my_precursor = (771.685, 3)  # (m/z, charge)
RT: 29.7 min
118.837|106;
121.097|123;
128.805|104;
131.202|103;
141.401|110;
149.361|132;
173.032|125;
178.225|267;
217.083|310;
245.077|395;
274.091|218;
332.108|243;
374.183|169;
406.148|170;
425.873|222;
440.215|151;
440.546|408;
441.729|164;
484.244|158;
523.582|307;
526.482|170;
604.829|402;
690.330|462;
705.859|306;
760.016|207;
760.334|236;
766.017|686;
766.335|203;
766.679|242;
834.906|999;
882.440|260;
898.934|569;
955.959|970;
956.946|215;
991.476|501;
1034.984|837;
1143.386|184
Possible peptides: {"DESANQEESDARVPAHSESVR": "90%"}
Formula: C91H145N31O40 | Theoretical neutral mass: 2312.0265 Da | Intensity explained: 62% | Cleavages seen: 8 of 20 | Neutral mass: 2312.033 Da
What each peak is: 834.906 = y15^2; 955.959 = y17^2; 1034.984 = y19^2; 766.017 = precursor-NH3^3; 898.934 = y16^2; 991.476 = y18^2; 690.330 = y19^3; 604.829 = y11^2; 245.077 = b2; 217.083 = a2; 705.859 = y13^2; 882.440 = y8; 332.108 = b3; 441.729 = y8^2

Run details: Protease used: trypsin. Note that the data were acquired on Orbitrap Fusion Lumos with HCD fragmentation.